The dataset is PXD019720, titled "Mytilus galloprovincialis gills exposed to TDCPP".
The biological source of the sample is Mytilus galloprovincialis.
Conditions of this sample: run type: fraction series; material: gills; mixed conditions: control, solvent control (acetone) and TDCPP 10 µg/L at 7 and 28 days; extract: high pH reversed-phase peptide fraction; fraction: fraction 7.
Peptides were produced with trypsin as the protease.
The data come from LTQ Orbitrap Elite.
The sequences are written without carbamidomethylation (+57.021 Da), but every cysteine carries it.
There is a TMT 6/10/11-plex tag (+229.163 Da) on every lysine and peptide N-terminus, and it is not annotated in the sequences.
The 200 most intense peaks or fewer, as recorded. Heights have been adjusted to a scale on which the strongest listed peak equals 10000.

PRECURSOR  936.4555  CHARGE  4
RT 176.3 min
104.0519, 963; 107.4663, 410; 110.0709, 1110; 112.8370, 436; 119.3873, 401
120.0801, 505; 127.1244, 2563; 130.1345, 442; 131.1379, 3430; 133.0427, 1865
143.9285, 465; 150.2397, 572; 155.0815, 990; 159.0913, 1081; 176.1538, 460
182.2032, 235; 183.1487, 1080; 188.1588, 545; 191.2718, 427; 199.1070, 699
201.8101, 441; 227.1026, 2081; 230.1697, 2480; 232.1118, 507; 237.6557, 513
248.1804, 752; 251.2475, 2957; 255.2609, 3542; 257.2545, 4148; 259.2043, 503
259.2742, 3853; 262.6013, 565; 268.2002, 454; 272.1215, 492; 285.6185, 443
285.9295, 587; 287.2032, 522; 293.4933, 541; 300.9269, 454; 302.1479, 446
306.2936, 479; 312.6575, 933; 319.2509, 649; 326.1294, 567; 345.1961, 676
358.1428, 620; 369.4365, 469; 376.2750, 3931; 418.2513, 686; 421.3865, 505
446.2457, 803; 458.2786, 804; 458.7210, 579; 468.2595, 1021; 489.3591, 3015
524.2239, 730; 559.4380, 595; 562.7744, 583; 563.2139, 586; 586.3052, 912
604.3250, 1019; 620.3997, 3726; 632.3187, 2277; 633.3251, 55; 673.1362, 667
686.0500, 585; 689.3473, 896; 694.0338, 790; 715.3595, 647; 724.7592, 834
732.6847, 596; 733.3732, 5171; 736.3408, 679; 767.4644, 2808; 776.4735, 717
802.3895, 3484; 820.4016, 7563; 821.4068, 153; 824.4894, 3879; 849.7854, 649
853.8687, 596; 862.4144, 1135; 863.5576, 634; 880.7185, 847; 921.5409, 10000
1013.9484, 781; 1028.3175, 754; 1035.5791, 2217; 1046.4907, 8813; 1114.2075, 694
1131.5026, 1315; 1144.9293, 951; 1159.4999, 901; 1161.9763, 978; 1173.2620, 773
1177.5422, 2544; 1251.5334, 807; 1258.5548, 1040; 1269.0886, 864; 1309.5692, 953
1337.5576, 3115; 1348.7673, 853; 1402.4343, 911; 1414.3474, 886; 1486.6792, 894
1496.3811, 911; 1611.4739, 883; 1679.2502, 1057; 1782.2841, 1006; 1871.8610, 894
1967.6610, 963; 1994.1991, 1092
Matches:
#1 DTWTSPEMCPIWAEHQHCVINPGFMLK (very high, 99%)
Calculated mass: 3741.7970 Da; Error: -1.1 ppm; Share of listed intensity explained: 59%; Protein: Metalloendopeptidase (MGAL_10B038792, A0A8B6CNH6); Residues: 589-615
Marked peaks: 104.0519 -> immonium M, 110.0709 -> immonium H, 120.0801 -> immonium F, 127.1244 -> reporter, 130.1345 -> reporter, 131.1379 -> reporter, 133.0427 -> immonium C(cam), 155.0815 -> internal-PG, 159.0913 -> immonium W, 199.1070 -> internal-PE-28, 227.1026 -> internal-PE, 230.1697 -> cleaved tag, 302.1479 -> internal-PGF, 345.1961 -> b1, 358.1428 -> internal-PEM, 376.2750 -> y1, 418.2513 -> a2, 446.2457 -> b2, 468.2595 -> internal-PIWA, 489.3591 -> y2, 524.2239 -> internal-WAEH, 563.2139 -> internal-HQHC, 604.3250 -> a3, 620.3997 -> y3, 632.3187 -> b3, 633.3251 -> b3 M+1, 715.3595 -> b4-18, 733.3732 -> b4, 767.4644 -> y4, 802.3895 -> b5-18, 820.4016 -> b5, 821.4068 -> b5 M+1, 824.4894 -> y5, 921.5409 -> y6, 1035.5791 -> y7, 1046.4907 -> b7, 1159.4999 -> b17-18^2, 1177.5422 -> b8, 1309.5692 -> a9, 1337.5576 -> b9